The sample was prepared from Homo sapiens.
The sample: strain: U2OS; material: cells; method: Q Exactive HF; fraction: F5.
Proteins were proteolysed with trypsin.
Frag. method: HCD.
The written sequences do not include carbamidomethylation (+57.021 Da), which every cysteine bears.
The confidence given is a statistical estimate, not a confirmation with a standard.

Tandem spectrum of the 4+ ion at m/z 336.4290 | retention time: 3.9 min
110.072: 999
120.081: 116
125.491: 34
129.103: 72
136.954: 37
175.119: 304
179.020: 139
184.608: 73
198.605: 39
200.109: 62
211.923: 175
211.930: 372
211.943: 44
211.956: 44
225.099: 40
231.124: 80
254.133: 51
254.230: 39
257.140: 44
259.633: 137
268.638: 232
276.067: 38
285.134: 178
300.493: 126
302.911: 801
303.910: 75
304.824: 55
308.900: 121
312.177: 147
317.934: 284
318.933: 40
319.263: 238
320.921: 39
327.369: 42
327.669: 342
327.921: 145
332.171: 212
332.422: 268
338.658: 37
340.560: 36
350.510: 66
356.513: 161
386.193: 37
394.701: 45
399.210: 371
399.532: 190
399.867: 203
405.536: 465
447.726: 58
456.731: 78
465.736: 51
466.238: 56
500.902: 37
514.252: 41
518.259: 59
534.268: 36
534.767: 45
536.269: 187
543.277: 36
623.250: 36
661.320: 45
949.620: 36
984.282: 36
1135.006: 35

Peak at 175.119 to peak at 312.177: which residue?
The observed gap, 137.058, agrees with the residue mass of histidine (H), 137.059.

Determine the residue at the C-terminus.
Arginine, R.

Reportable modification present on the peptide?
No, none to report.

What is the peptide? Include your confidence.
{"KFHEKHHSHR": "high"}

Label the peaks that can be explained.
ion	m/z
y1	175.12
y2	312.18
y3	399.21
y3++	200.11
y4	536.27
y4++	268.64
y7++	465.74
y8++	534.27
y8+++	356.51
y9+++	405.54
y4-H2O	518.26
y4-H2O++	259.63
y7-H2O++	456.73
b3-NH3++	198.61
p-NH3++++	332.17
int HS	225.10
int FH-CO	257.14
int FH	285.13
Imm-H	110.07
Imm-F	120.08
p-NH3++++ isotope	332.42
y7++ isotope	466.24
y8++ isotope	534.77